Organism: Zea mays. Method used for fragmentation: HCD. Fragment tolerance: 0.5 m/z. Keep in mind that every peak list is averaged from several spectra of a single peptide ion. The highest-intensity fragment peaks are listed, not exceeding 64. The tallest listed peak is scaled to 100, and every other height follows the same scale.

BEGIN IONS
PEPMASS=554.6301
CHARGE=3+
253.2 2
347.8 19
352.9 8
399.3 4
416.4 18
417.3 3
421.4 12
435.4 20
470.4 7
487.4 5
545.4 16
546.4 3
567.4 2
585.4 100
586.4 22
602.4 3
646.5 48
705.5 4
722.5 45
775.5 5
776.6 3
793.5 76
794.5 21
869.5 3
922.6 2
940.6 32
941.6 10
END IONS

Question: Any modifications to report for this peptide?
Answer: No modifications to list.

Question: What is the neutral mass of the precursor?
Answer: 1660.868 Da, calculated as (m/z − 1.00728) × 3.

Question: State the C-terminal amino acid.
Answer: R, that is, arginine.

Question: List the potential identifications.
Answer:
1. RSLLDHFFTELGAR [firm, 99%]

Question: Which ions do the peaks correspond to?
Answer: 416.4 y_4 | 545.4 y_5 | 646.5 y_6 | 793.5 y_7 | 940.6 y_8 | 470.4 b_4 | 585.4 b_5 | 722.5 b_6 | 869.5 b_7 | 435.4 b_7++ | 399.3 y_4-NH3 | 775.5 y_7-H2O | 922.6 y_8-H2O | 567.4 b_5-H2O | 705.5 b_6-NH3 | 352.9 b_6-H2O++ | 417.3 y_4 M+1 | 546.4 y_5 M+1 | 586.4 b_5 M+1 | 776.6 y_7-H2O M+1 | 794.5 y_7 M+1 | 941.6 y_8 M+1